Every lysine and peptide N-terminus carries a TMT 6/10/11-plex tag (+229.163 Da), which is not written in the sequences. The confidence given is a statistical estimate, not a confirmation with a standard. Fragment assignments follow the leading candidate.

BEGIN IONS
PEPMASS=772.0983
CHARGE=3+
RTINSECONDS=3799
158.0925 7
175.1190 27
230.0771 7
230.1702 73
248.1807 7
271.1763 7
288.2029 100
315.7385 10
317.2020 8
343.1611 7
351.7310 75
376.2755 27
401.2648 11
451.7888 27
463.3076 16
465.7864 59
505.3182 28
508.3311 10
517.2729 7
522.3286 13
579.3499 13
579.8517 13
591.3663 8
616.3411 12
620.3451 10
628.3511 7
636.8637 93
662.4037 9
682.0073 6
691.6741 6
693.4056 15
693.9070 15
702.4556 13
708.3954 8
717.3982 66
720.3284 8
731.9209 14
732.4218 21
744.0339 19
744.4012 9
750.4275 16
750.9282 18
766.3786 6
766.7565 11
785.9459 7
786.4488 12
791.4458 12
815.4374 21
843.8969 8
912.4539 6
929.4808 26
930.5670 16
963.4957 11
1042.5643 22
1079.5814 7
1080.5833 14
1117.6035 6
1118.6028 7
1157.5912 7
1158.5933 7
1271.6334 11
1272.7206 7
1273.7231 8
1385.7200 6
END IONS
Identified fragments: [(175.1190, "y1 +R"), (288.2029, "y2 +L"), (517.2729, "y4 +ND"), (616.3411, "y5 +V"), (744.4012, "y6 +Q"), (815.4374, "y7 +A"), (929.4808, "y8 +N"), (1042.5643, "y9 +L"), (1157.5912, "y10 +D"), (1271.6334, "y11 +N"), (702.4556, "b2 +KD"), (351.7310, "b2++"), (401.2648, "b3++ +V"), (930.5670, "b4 +E"), (465.7864, "b4++"), (522.3286, "b5++ +I"), (579.3499, "b6++ +N"), (1272.7206, "b7 +D"), (636.8637, "b7++"), (693.4056, "b8++ +L"), (750.4275, "b9++ +N"), (785.9459, "b10++ +A"), (158.0925, "y1-NH3"), (271.1763, "y2-NH3"), (912.4539, "y8-NH3"), (628.3511, "b7-NH3++"), (230.0771, "int. ND"), (343.1611, "int. IND"), (230.1702, "intact tag"), (579.8517, "b6++ 13C"), (693.9070, "b8++ 13C"), (750.9282, "b9++ 13C"), (786.4488, "b10++ 13C"), (1158.5933, "y10 13C"), (1273.7231, "b7 13C")]
Putative IDs:
- KDVEINDLNAQVNDLR (prob. 0.99)
Monoisotopic mass: 2313.2694 Da; Mass error: +1.6 ppm; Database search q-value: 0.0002; Observed mass: 2313.273 Da; Residues the ladder does not order: K1-D2, N13-D14

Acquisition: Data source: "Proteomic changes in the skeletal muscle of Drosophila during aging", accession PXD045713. Sample species: Drosophila melanogaster. Recorded for this sample: run type: fraction series; strain: w1118; material: thorax (skeletal muscle), male; mixed conditions: age 1 week and 8 weeks; fraction: 11. Proteins were subjected to digestion with trypsin. The peptide ions were fragmented by HCD; the mass spectrometer was Orbitrap Fusion.